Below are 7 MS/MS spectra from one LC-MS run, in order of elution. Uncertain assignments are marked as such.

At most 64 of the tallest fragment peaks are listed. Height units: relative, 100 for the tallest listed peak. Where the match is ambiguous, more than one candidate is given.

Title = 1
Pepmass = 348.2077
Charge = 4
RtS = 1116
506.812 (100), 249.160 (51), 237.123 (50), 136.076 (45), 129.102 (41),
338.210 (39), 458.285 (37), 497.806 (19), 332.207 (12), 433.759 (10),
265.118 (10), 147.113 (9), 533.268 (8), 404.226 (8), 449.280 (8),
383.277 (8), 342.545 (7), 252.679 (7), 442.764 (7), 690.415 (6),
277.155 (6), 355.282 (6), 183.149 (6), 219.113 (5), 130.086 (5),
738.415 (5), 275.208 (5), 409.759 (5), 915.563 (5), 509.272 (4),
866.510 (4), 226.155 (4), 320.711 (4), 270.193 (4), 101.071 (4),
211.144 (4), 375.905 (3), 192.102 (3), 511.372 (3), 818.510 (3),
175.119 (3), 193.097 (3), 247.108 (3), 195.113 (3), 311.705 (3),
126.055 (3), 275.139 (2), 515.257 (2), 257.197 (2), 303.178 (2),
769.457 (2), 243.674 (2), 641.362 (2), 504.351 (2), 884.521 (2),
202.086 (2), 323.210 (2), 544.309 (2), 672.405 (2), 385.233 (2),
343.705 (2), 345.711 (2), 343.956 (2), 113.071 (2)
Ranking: {"TYIPPKGETKKK": "99%"}
Modified residues: none | Calculated monoisotopic mass: 1388.8028 Da | Explained intensity: 79%
Peak identities: {"129.10": "y1-H2O", "130.09": "y1-NH3", "136.08": "immonium Y", "147.11": "y1", "183.15": "int. IP-CO", "195.11": "int. PP", "211.14": "int. IP", "226.16": "int. PK", "237.12": "a2", "243.67": "y4-H2O^2+", "247.11": "b2-H2O", "249.16": "int. YI-CO", "252.68": "y4^2+", "257.20": "y2-H2O", "265.12": "b2", "275.21": "y2", "277.16": "int. YI", "323.21": "int. PPK", "338.21": "y9^3+", "343.71": "prec-H2O^4+", "343.96": "prec-NH3^4+", "345.71": "y6^2+", "375.91": "y10^3+", "409.76": "y7^2+", "449.28": "y8-H2O^2+", "458.29": "y8^2+", "497.81": "y9-H2O^2+", "504.35": "y4", "506.81": "y9^2+", "509.27": "int. PPKGE", "641.36": "int. PKGETK", "672.41": "y6-H2O", "690.42": "y6", "818.51": "y7", "915.56": "y8"}

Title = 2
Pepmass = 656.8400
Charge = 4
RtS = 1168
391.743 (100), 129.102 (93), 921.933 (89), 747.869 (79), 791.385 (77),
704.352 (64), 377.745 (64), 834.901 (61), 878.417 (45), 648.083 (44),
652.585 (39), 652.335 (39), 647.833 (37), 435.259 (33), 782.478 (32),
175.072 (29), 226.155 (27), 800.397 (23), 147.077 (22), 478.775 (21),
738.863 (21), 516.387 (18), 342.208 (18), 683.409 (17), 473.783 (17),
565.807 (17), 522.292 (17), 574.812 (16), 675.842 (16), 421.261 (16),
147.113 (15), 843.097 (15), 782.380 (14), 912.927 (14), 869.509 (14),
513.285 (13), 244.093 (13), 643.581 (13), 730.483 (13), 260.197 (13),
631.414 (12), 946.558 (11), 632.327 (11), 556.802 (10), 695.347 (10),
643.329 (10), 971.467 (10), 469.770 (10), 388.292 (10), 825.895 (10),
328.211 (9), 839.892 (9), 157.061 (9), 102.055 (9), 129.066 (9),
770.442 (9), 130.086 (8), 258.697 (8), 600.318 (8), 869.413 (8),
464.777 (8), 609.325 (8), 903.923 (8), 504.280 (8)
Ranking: {"PKSKELVSSSSSGSDSDSEVDKKLK": "99%"}
Modified residues: none | Calculated monoisotopic mass: 2623.3188 Da | Explained intensity: 86% | From protein: Activated RNA polymerase II transcriptional coactivator p15 (SUB1, P53999)
Peak identities: {"102.06": "immonium E", "129.10": "y1-H2O", "130.09": "y1-NH3", "147.08": "int. SS-CO", "147.11": "y1", "157.06": "int. SS-H2O", "175.07": "int. SS", "226.16": "b2", "258.70": "y4^2+", "260.20": "y2", "342.21": "b6^2+", "388.29": "y3", "391.74": "b7^2+", "421.26": "y7-H2O^2+", "435.26": "b8^2+", "464.78": "y8-H2O^2+", "469.77": "b9-H2O^2+", "473.78": "y8^2+", "478.78": "b9^2+", "513.29": "b10-H2O^2+", "516.39": "y4", "522.29": "b10^2+", "556.80": "b11-H2O^2+", "565.81": "b11^2+", "574.81": "y10^2+", "600.32": "b12-H2O^2+", "609.33": "b12^2+", "631.41": "y5", "632.33": "y11^2+", "652.34": "prec-H2O^4+", "652.59": "prec-NH3^4+", "675.84": "y12^2+", "683.41": "b6", "695.35": "y13-H2O^2+", "704.35": "y13^2+", "730.48": "y6", "738.86": "b15^2+", "747.87": "y14^2+", "782.38": "b16^2+", "782.48": "b7", "791.39": "y15^2+", "800.40": "y23^3+", "825.90": "y16-H2O^2+", "834.90": "y16^2+", "839.89": "b17^2+", "843.10": "y24^3+", "869.41": "y17-H2O^2+", "869.51": "b8", "878.42": "y17^2+", "912.93": "y18-H2O^2+", "921.93": "y18^2+", "946.56": "y8", "971.47": "y19^2+"}

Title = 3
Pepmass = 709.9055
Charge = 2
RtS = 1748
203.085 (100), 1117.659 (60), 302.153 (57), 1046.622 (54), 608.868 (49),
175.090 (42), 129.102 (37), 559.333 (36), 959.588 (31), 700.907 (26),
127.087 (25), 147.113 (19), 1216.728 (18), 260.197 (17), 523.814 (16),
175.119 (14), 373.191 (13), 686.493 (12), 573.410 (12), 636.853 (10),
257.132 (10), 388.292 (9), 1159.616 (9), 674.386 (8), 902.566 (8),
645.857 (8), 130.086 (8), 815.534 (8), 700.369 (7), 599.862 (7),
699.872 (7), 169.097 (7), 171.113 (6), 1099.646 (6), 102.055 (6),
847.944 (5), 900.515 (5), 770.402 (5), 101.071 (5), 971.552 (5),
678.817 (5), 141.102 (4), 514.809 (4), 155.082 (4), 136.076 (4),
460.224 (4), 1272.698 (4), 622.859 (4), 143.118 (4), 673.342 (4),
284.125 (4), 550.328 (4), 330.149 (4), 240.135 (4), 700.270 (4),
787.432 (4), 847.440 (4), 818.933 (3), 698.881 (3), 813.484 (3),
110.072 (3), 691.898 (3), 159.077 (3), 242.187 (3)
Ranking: {"AMVASGSELGKKLK": "99%"}
Modified residues: none | Calculated monoisotopic mass: 1417.7963 Da | Explained intensity: 81% | From protein: Adenylate kinase 2, mitochondrial (AK2, P54819)
Peak identities: {"102.06": "immonium E", "129.10": "y1-H2O", "130.09": "y1-NH3", "143.12": "int. VA-CO", "147.11": "y1", "159.08": "int. AS", "171.11": "int. VA", "175.09": "a2", "203.09": "b2", "242.19": "y2-H2O", "260.20": "y2", "302.15": "b3", "373.19": "b4", "388.29": "y3", "460.22": "b5", "514.81": "y10-H2O^2+", "523.81": "y10^2+", "550.33": "y11-H2O^2+", "559.33": "y11^2+", "573.41": "y5", "599.86": "y12-H2O^2+", "608.87": "y12^2+", "636.85": "b13^2+", "674.39": "y13^2+", "686.49": "y6", "700.91": "prec-H2O^2+", "815.53": "y7", "902.57": "y8", "959.59": "y9", "1046.62": "y10", "1099.65": "y11-H2O", "1117.66": "y11", "1159.62": "b12", "1216.73": "y12", "1272.70": "b13"}

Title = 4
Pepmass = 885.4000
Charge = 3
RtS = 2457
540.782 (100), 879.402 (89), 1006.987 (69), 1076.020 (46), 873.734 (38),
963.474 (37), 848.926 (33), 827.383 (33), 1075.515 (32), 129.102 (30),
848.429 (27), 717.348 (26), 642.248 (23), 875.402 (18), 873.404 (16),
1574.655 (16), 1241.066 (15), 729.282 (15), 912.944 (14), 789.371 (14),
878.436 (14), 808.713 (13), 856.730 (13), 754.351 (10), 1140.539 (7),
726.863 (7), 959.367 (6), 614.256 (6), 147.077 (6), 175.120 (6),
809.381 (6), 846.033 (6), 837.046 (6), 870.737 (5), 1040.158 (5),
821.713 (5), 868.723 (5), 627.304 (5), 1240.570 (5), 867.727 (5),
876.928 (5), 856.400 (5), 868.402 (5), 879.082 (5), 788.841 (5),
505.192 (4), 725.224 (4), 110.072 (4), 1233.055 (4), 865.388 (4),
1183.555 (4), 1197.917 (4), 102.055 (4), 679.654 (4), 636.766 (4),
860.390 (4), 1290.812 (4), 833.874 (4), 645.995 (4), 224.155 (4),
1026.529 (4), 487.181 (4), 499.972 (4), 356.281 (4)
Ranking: {"SSGGSEHSTEGSVSLGDGQLNRYSSR": "90%"}
Modified residues: none | Calculated monoisotopic mass: 2653.1964 Da | Explained intensity: 67% | From protein: La-related protein 4 (LARP4, Q71RC2)
Peak identities: {"102.06": "immonium E", "110.07": "immonium H", "147.08": "a2", "175.12": "y1", "487.18": "b6-H2O", "505.19": "b6", "540.78": "y9^2+", "614.26": "a7", "642.25": "b7", "726.86": "y13^2+", "729.28": "b8", "827.38": "y24^3+", "848.43": "y16^2+", "848.93": "y16^2+ isotope", "856.40": "y25^3+", "856.73": "y25^3+ isotope", "878.44": "y7-NH3", "879.40": "prec-H2O^3+", "912.94": "y17^2+", "959.37": "b10", "963.47": "y18^2+", "1006.99": "y19^2+", "1075.52": "y20^2+", "1076.02": "y20^2+ isotope", "1183.56": "y22^2+", "1240.57": "b25^2+", "1574.66": "b17"}

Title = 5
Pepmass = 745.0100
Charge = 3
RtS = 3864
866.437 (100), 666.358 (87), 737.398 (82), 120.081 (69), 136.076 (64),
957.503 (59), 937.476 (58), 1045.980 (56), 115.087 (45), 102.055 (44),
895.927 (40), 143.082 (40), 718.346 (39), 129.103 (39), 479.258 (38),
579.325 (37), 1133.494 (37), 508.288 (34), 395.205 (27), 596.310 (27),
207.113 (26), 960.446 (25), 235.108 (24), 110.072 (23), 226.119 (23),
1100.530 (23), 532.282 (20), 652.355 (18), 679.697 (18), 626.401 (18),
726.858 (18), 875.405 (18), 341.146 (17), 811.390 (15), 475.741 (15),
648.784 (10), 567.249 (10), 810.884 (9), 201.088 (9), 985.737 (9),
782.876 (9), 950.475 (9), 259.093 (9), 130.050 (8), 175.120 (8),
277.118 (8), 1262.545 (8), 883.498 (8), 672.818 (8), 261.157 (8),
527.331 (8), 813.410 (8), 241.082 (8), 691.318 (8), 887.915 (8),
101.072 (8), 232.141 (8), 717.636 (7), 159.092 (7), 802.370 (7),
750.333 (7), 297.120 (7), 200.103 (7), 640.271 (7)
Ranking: {"AAGNESFRN[Deamidated]GQYAEASALYGR": "80%", "AAGNESFRNGQ[Deamidated]YAEASALYGR": "10%"}
The fragments leave the site open.
From protein: Mitochondrial import receptor subunit TOM34 (TOMM34, Q15785)
Peak identities, taking the likeliest candidate: {"101.07": "immonium Q", "102.06": "immonium E", "115.09": "a2", "120.08": "immonium F", "136.08": "immonium Y", "143.08": "b2", "175.12": "y1", "200.10": "b3", "201.09": "int. AE", "207.11": "int. SF-CO", "232.14": "y2", "235.11": "int. SF", "297.12": "b4-NH3", "395.21": "y3", "508.29": "y4", "567.25": "b11^2+", "579.33": "y5", "640.27": "b12-NH3^2+", "648.78": "b12^2+", "666.36": "y6", "737.40": "y7", "866.44": "y8", "895.93": "y16^2+", "937.48": "y9", "960.45": "y17^2+", "1045.98": "y19^2+", "1100.53": "y10", "1133.49": "b11"}

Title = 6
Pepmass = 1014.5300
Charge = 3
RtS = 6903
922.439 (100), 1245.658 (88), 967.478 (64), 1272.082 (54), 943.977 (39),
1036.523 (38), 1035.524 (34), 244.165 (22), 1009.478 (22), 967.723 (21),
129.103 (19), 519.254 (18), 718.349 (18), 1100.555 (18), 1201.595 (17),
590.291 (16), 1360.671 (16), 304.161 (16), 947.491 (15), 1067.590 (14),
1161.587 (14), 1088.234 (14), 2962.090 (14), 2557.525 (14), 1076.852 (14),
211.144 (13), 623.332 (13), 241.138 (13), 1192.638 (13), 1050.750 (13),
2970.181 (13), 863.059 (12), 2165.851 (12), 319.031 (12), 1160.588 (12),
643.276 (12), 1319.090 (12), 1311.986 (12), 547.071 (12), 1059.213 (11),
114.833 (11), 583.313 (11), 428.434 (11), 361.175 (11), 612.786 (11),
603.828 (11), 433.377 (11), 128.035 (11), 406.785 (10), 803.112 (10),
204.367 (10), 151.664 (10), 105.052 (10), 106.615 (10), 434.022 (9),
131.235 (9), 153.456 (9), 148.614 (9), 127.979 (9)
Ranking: {"QVGQVAKQQVASLETNDPILGFQATNER": "90%"}
Modified residues: none | Calculated monoisotopic mass: 3040.5578 Da | Explained intensity: 39% | From protein: NudC domain-containing protein 1 (NUDCD1, Q96RS6)
Peak identities: {"304.16": "y2", "519.25": "y4", "583.31": "b6", "590.29": "y5", "603.83": "b12-H2O^2+", "623.33": "y11^2+", "718.35": "y6", "922.44": "y8", "943.98": "y17-H2O^2+", "947.49": "b18^2+", "1035.52": "y9", "1036.52": "y9 isotope", "1245.66": "y11", "1360.67": "y12"}

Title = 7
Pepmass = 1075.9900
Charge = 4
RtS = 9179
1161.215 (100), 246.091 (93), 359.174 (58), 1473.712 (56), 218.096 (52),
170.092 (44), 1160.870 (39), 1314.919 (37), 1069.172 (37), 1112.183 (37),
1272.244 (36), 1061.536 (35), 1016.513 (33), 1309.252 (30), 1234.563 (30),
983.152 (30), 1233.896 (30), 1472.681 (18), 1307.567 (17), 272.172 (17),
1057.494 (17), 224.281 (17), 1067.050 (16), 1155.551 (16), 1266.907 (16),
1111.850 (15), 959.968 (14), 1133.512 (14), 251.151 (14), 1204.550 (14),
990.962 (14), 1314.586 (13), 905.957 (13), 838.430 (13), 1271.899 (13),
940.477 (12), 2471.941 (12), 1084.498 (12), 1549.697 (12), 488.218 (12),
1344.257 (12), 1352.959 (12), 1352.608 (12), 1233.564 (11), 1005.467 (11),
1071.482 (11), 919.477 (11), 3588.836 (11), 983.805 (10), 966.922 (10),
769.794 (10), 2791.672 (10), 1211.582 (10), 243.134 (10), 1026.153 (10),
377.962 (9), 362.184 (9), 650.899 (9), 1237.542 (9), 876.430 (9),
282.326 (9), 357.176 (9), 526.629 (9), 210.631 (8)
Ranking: {"NMIENSMFEEEPDVVDLAKEPC[Carbamidomethyl]LHPLEPDEVEYEPR selected as M+1": "60%", "NMIEN[Deamidated]SMFEEEPDVVDLAKEPC[Carbamidomethyl]LHPLEPDEVEYEPR": "30%"}
Deamidation and a 13C precursor both add about 1 Da.
From protein: Leucyl-cystinyl aminopeptidase (LNPEP, Q9UIQ6)
Peak identities, taking the likeliest candidate: {"218.10": "a2", "246.09": "b2", "272.17": "y2", "357.18": "int. IEN", "359.17": "b3", "488.22": "b4", "1071.48": "prec-NH3^4+", "1111.85": "y28^3+", "1112.18": "y28^3+ isotope", "1133.51": "y9", "1160.87": "y29^3+", "1161.22": "y29^3+ isotope", "1204.55": "y30^3+", "1233.56": "y31^3+", "1233.90": "y31^3+ isotope", "1314.59": "y33^3+", "1314.92": "y33^3+ isotope", "1472.68": "y12", "1473.71": "y25^2+"}

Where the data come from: The material is from Homo sapiens. Conditions of this sample: strain: K562; material: cytoplasmic fraction; extract: total protein; method: nanoLC-MS/MS Q Exactive Plus, data-dependent. Proteins were subjected to digestion with trypsin. The technique used to fragment the peptides was HCD.